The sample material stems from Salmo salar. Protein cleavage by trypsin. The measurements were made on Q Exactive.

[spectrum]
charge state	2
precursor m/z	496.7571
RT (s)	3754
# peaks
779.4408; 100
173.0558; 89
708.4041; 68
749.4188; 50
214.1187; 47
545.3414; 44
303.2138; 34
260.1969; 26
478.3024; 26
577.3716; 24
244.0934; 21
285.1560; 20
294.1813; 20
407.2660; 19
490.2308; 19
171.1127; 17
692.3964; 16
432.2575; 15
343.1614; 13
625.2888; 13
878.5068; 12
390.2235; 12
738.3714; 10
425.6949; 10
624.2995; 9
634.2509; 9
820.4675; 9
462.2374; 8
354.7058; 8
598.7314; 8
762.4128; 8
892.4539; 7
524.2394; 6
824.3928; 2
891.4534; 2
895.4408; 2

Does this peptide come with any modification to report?
No.

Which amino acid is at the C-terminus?
The residue is lysine (K).

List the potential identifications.
#1 DGAGDVAFIK (very strong, 99%)

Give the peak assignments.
[(173.0558, "b2"), (749.4188, "y7"), (260.1969, "y2"), (478.3024, "y4"), (577.3716, "y5"), (244.0934, "b3"), (407.2660, "y3"), (692.3964, "y6"), (343.1614, "AGDV internal")]

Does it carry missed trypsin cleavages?
None present.

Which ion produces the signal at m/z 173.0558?
At m/z 173.0558 the ion is b2, which denotes the first 2 residues (DG), charge 1+.